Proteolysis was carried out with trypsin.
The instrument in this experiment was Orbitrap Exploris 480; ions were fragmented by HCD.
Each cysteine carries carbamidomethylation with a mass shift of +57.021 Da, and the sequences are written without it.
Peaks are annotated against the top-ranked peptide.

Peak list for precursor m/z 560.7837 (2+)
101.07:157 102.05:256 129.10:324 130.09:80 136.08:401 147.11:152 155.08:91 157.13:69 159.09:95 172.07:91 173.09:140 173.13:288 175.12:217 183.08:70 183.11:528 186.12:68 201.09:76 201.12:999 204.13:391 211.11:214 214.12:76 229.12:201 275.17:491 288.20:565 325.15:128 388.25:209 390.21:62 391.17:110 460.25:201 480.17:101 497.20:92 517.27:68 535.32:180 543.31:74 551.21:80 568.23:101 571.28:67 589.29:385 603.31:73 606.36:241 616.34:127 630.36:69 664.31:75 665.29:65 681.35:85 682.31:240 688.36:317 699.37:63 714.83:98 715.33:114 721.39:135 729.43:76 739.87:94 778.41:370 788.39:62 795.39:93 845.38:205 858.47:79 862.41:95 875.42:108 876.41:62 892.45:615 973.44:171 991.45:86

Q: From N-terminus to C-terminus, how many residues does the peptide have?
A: Its length is 11 residues.

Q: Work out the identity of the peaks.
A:
147.11,y1 +K
204.13,y2 +G
275.17,y3 +A
388.25,y4 +I
535.32,y5 +F
606.36,y6 +A
721.39,y7 +D
778.41,y8 +G
892.45,y9 +N
229.12,b2 +EV
129.10,y1-H2O
130.09,y1-NH3
186.12,y2-H2O
875.42,y9-NH3
211.11,b2-H2O
325.15,b3-H2O
497.20,b5-H2O
568.23,b6-H2O
102.05,a1
201.12,a2
172.07,NG internal
214.12,VN internal

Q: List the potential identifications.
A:
- EVNGDAFIAGK (prob. 99%)

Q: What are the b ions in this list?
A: b2.